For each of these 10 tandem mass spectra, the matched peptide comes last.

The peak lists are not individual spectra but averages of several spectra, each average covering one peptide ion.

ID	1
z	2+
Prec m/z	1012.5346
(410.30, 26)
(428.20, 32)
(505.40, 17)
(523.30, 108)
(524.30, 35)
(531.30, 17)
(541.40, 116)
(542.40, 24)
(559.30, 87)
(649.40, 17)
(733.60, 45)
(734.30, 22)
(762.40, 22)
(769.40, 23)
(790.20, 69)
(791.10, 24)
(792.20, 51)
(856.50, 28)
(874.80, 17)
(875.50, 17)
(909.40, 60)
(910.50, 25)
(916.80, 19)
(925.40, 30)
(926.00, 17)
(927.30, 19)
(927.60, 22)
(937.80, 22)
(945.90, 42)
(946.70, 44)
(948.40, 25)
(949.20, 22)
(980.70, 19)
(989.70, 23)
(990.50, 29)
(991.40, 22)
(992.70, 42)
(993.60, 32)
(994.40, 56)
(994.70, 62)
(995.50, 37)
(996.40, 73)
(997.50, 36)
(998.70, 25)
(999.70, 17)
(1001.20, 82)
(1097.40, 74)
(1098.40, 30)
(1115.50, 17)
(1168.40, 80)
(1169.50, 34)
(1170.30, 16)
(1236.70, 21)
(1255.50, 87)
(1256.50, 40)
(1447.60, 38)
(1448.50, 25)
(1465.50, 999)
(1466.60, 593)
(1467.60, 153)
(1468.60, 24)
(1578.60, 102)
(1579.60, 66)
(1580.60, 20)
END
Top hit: SSTGLLPLSATSFLEELMK
Estimated probability: 0.99
Intensity explained: 62%
Backbone bonds with an ion: 9 of 18
Fragment assignments:
1465.50  y13
1466.60  y13 isotope
541.40  b6-H2O
1578.60  y14
559.30  b6
1255.50  y11
1168.40  y10
996.40  y8
1579.60  y14 isotope
1256.50  y11 isotope
1447.60  y13-H2O
997.50  y8 isotope
1169.50  y10 isotope
428.20  b5-H2O
925.40  y17^2
856.50  b9
1448.50  y13-H2O isotope
542.40  b6-H2O isotope
769.40  b8
762.40  y6
927.30  b10
1115.50  b12

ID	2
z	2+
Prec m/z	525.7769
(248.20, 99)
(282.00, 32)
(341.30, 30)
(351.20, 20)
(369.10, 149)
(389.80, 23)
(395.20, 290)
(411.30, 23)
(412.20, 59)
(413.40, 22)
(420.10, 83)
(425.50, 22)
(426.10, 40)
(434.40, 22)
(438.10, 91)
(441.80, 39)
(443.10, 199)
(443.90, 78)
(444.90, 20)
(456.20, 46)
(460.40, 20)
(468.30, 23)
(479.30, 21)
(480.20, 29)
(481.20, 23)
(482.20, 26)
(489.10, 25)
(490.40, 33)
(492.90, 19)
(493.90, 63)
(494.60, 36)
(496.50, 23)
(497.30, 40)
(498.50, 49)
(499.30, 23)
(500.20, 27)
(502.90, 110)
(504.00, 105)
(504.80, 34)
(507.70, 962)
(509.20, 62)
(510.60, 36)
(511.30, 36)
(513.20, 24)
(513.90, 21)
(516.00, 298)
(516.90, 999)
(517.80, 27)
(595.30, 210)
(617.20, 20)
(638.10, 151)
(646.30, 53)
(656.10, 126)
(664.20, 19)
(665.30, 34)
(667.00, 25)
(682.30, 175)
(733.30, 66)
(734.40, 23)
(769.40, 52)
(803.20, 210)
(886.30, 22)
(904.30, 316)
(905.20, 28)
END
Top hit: Q[Gln->pyro-Glu]GLSSSIFTK
Estimated probability: 0.99
Intensity explained: 50%
Backbone bonds with an ion: 6 of 9
Fragment assignments:
516.90  prec-H2O^2
904.30  b9
395.20  y3
595.30  y5
803.20  b8
682.30  y6
638.10  b7-H2O
369.10  b4
656.10  b7
248.20  y2
438.10  b5-H2O
769.40  y7
456.20  b5
665.30  y6-NH3
282.00  b3
905.20  b9 isotope
886.30  b9-H2O
351.20  b4-H2O
664.20  y6-H2O

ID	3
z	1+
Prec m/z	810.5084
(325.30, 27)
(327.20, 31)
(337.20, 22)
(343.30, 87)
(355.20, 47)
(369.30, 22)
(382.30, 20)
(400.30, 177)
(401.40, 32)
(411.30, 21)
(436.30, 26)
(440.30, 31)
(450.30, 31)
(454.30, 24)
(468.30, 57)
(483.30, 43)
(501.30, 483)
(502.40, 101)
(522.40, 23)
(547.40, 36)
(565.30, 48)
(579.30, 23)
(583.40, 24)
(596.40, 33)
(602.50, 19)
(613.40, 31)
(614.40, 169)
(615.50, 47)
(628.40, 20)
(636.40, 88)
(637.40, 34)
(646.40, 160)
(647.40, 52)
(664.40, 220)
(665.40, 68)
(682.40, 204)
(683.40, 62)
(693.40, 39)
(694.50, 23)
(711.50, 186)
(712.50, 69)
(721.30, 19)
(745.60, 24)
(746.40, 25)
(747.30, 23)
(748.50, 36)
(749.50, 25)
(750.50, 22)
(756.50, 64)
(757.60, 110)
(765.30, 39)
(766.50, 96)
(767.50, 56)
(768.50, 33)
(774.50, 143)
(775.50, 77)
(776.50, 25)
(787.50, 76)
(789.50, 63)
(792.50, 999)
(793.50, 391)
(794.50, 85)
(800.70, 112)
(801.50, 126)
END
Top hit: VPLTGPVK
Estimated probability: 0.99
Intensity explained: 53%
Backbone bonds with an ion: 6 of 7
Fragment assignments:
792.50  prec-H2O
501.30  y5
664.40  b7
711.50  y7
400.30  y4
614.40  y6
646.40  b7-H2O
502.40  y5 isotope
636.40  a7
343.30  y3
712.50  y7 isotope
665.40  b7 isotope
647.40  b7-H2O isotope
615.50  y6 isotope
401.40  y4 isotope
382.30  y4-H2O

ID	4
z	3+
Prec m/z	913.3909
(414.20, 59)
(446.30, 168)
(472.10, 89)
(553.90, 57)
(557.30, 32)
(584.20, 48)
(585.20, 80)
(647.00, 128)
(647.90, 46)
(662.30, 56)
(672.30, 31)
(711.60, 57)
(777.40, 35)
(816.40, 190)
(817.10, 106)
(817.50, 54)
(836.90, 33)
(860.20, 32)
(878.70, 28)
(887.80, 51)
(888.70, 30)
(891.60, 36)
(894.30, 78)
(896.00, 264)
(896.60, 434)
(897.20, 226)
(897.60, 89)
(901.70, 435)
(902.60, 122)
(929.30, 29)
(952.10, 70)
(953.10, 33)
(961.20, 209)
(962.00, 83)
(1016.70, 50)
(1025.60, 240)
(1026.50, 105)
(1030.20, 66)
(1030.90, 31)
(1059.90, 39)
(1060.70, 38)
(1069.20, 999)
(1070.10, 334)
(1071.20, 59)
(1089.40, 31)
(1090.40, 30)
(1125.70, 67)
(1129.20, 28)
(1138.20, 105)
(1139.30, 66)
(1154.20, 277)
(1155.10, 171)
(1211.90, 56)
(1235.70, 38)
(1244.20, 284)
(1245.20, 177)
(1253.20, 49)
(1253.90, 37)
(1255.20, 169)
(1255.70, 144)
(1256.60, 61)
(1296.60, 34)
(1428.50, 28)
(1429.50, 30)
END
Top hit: QTSDGLSEEC[Carbamidomethyl]PLEGESGGKDSEPDSK
Estimated probability: 0.99
Intensity explained: 55%
Backbone bonds with an ion: 16 of 25
Fragment assignments:
1069.20  y20^2
896.60  y17^2
1244.20  b24-H2O^2
1154.20  y22^2
1025.60  y19^2
961.20  y18^2
816.40  y16^2
1255.20  y24^2
446.30  y4
647.00  y13^2
817.10  b15^2
1138.20  b22-H2O^2
472.10  b5-NH3
585.20  b6-NH3
1125.70  y21^2
414.20  b4-H2O
553.90  y11^2
711.60  y14^2
662.30  y6
1253.20  b24^2
584.20  b6-H2O
1235.70  y12
777.40  y7
557.30  y5-H2O
672.30  b7-NH3
929.30  b9-H2O

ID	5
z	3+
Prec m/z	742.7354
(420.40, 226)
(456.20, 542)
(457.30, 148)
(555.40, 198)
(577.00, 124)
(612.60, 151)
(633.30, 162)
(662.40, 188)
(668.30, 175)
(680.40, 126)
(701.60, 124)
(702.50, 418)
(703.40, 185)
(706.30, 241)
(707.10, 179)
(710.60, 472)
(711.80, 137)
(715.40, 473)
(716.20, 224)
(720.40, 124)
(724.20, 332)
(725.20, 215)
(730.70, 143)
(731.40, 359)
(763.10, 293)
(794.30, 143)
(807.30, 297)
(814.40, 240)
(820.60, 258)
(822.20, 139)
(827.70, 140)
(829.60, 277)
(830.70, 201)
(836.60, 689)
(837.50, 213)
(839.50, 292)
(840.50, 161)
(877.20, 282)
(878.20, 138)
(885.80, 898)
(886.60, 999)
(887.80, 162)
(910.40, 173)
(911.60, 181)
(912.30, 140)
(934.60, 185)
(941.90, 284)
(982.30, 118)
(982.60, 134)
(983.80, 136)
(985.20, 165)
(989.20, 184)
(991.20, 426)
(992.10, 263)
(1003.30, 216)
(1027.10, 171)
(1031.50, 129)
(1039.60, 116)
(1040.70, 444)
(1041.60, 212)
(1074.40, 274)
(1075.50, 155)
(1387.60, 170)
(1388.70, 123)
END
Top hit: Q[Gln->pyro-Glu]ISQEHTPVALEAHFVPLVK
Estimated probability: 0.99
Intensity explained: 52%
Backbone bonds with an ion: 15 of 19
Fragment assignments:
885.80  b16^2
836.60  b15^2
456.20  y4
710.60  y13^2
1040.70  b19^2
991.20  b18^2
702.50  y6
807.30  b7
763.10  b14^2
839.50  y7
829.60  y15^2
1074.40  b10
706.30  b6
420.40  y7^2
1003.30  b9
555.40  y5
703.40  y6 isotope
934.60  b17^2
668.30  y18^3
910.40  y8
1387.60  b13
840.50  y7 isotope
1075.50  b10 isotope
612.60  y11^2
457.30  y4 isotope
1031.50  b19-H2O^2
577.00  y10^2
1388.70  b13 isotope
1039.60  y9

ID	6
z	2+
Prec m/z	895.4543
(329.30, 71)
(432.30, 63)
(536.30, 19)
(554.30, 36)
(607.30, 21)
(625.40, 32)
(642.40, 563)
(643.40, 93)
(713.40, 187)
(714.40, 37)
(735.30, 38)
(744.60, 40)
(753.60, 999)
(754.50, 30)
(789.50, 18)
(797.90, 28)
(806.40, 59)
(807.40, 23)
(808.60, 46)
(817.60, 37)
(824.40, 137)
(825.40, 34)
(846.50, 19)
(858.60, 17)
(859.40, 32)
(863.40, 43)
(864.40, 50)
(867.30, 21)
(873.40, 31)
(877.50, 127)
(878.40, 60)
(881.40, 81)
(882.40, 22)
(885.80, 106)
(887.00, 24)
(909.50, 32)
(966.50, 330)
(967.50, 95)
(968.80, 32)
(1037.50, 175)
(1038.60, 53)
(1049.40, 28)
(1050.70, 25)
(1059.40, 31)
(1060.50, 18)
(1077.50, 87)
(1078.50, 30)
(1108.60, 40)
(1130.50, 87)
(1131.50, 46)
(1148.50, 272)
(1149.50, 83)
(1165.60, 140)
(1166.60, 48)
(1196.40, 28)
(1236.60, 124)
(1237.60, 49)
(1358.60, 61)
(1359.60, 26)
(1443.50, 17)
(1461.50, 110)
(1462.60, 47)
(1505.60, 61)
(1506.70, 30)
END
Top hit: VGQPGDAGAAGPVAPLCPGR
Estimated probability: 0.99
Intensity explained: 82%
Backbone bonds with an ion: 12 of 19
Fragment assignments:
753.60  y17^2
642.40  y6
966.50  y10
1148.50  b14
713.40  y7
1037.50  y11
1165.60  y13
824.40  b10
1236.60  y14
1461.50  b17
967.50  y10 isotope
643.40  y6 isotope
1077.50  b13
1130.50  b14-H2O
1149.50  b14 isotope
881.40  b11
329.30  y3
432.30  y4
1358.60  b16
806.40  b10-H2O
1038.60  y11 isotope
864.40  b11-NH3
1237.60  y14 isotope
1166.60  y13 isotope
1462.60  b17 isotope
863.40  b11-H2O
1108.60  y12
735.30  b9-H2O
714.40  y7 isotope
817.60  y18^2
554.30  b6
825.40  b10 isotope
909.50  y9
1078.50  b13 isotope
1359.60  b16 isotope
882.40  b11 isotope
607.30  b7-H2O
536.30  b6-H2O

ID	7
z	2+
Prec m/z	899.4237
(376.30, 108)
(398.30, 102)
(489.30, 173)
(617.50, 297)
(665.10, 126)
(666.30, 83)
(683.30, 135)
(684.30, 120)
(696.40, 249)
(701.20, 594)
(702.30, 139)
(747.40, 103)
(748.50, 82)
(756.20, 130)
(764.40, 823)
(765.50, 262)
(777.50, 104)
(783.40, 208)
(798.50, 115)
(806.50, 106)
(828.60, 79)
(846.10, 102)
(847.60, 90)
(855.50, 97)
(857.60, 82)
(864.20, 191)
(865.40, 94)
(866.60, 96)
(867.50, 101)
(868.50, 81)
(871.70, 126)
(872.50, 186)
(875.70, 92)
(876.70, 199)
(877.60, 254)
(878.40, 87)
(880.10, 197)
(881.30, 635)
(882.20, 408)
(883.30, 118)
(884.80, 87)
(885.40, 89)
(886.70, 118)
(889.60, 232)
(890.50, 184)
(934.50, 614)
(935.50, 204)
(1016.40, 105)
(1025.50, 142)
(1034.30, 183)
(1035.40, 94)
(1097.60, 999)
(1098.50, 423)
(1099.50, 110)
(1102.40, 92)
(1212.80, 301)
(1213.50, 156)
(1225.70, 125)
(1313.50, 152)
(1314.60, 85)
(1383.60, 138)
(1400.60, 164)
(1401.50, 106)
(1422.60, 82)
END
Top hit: PGDQSTDYGIFQINSR
Estimated probability: 0.99
Intensity explained: 56%
Backbone bonds with an ion: 10 of 15
Fragment assignments:
1097.60  y9
764.40  y6
934.50  y8
701.20  b7
1098.50  y9 isotope
1212.80  y10
617.50  y5
765.50  y6 isotope
877.60  y7
935.50  y8 isotope
864.20  b8
1034.30  b10
489.30  y4
1400.60  y12
1313.50  y11
702.30  b7 isotope
1383.60  y12-NH3
683.30  b7-H2O
376.30  y3
1401.50  y12 isotope
1016.40  b10-H2O
747.40  y6-NH3
398.30  b4
1035.40  b10 isotope
878.40  y7 isotope
1314.60  y11 isotope
1422.60  b13

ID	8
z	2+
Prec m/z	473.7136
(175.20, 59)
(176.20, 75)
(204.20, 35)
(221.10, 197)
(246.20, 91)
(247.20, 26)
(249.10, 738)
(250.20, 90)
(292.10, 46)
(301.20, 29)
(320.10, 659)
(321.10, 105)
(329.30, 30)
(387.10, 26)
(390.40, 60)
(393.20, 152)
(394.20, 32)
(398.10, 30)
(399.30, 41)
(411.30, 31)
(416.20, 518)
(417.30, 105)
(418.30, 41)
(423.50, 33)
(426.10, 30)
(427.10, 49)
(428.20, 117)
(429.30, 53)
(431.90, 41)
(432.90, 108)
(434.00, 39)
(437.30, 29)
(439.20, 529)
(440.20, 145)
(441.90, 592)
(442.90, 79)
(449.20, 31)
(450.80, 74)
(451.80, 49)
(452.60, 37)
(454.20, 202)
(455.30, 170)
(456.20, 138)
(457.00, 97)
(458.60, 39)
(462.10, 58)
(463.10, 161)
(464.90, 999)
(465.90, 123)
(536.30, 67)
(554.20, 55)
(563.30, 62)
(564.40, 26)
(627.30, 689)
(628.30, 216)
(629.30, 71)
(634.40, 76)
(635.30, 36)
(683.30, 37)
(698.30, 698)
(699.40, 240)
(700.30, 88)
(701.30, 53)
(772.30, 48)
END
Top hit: Q[Gln->pyro-Glu]HAFSM[Oxidation]AR
Estimated probability: 0.99
Intensity explained: 53%
Backbone bonds with an ion: 5 of 7
Fragment assignments:
464.90  prec-H2O^2
249.10  b2
698.30  y6
627.30  y5
320.10  b3
699.40  y6 isotope
628.30  y5 isotope
221.10  a2
393.20  y3
246.20  y2
536.30  b5-H2O
175.20  y1
554.20  b5
701.30  b6
772.30  b7
292.10  a3
683.30  b6-H2O
394.20  y3 isotope
449.20  b4-H2O

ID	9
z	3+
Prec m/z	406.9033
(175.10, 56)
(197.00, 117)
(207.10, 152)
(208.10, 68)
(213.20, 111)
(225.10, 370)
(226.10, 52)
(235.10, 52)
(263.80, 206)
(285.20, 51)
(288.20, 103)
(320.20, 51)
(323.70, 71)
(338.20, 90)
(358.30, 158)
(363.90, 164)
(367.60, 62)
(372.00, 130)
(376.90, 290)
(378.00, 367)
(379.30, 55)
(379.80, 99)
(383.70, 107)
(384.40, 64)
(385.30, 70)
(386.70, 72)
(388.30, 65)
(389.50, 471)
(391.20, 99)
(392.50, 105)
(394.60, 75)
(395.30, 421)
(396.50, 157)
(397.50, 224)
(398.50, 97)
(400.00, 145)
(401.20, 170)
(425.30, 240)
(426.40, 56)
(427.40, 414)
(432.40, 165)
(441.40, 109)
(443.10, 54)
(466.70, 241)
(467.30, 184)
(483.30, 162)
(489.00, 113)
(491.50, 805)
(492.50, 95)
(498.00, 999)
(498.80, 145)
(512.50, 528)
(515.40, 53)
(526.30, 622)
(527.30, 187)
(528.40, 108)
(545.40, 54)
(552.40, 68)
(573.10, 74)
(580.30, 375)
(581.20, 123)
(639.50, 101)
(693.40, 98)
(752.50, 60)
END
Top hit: SHLEIITHLR
Estimated probability: 0.99
Intensity explained: 43%
Backbone bonds with an ion: 9 of 9
Fragment assignments:
498.00  y8^2
526.30  y4
580.30  b5
225.10  b2
378.00  y9^3
376.90  y6^2
425.30  y3
263.80  y4^2
527.30  y4 isotope
467.30  b4
401.20  prec-H2O^3
207.10  b2-H2O
581.20  b5 isotope
441.40  y7^2
288.20  y2
639.50  y5
693.40  b6
338.20  b3
752.50  y6
175.10  y1
426.40  y3 isotope

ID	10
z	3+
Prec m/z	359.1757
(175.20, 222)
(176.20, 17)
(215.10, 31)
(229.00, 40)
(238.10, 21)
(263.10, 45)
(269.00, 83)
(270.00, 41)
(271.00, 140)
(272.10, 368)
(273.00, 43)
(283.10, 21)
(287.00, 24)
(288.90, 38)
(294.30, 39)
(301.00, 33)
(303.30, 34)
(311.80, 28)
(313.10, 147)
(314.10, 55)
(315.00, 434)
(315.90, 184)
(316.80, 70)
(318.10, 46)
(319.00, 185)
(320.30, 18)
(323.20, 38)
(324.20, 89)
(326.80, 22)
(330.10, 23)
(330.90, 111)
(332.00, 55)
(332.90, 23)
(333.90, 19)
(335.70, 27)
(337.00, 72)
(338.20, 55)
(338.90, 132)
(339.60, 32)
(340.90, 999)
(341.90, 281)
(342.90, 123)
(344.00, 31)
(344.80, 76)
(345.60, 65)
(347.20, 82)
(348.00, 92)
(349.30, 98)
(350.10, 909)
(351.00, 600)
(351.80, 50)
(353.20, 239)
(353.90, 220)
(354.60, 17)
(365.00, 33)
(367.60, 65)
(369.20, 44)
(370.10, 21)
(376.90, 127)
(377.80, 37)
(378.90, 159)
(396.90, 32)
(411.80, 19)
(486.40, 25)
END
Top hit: [Acetyl]-TLNGGSGAGGSR
Estimated probability: 0.85
Intensity explained: 11%
Backbone bonds with an ion: 3 of 11
Fragment assignments:
315.00  b7^2
175.20  y1
319.00  y3

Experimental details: Taxon: Rattus norvegicus. Fragmented using CID. Fragments were measured at unit resolution, so match them within 0.5 m/z.